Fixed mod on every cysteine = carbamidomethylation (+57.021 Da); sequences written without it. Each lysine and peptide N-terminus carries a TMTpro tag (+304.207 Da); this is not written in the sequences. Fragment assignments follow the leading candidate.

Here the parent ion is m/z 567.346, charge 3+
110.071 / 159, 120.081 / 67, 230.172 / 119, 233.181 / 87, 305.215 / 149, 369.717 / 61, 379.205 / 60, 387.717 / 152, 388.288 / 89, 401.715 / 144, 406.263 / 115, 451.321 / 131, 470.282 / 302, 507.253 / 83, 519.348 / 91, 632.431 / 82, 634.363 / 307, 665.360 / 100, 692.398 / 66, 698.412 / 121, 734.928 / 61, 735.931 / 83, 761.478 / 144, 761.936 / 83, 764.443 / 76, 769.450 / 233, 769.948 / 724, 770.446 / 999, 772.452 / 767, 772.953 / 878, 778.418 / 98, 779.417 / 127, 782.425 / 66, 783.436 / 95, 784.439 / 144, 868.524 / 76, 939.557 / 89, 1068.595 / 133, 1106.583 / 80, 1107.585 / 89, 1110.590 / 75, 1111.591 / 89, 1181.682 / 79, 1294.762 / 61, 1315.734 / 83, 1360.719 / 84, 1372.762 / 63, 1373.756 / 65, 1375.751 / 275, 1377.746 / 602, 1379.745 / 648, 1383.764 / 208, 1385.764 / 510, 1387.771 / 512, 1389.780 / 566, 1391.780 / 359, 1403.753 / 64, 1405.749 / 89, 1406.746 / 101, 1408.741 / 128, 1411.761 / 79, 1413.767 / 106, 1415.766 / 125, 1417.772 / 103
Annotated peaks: {"305.215": "whole tag", "406.263": "b1+", "451.321": "y1+", "470.282": "y5++", "519.348": "b2+", "632.431": "b3+", "761.478": "b4+", "939.557": "y5+", "1068.595": "y6+", "1181.682": "y7+", "1294.762": "y8+"}
What it could be: {"TLLELLDM[Oxidation]K": "probable"}
Mods: oxidation on M8
Molecular formula: C64[13C]14H136N12[15N]4O22S
Theoretical neutral mass: 1699.0087 Da
Share of listed intensity explained: 11%
Cleavages seen: 5 of 8
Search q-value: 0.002
Protein's organism: Homo sapiens
Order not fixed by the main ion series: L5-M8

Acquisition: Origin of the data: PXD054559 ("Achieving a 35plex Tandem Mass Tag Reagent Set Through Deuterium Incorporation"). Taxon: Homo sapiens. Experimental condition: material: cells. Digestion was done with trypsin. Ions fragmented via HCD.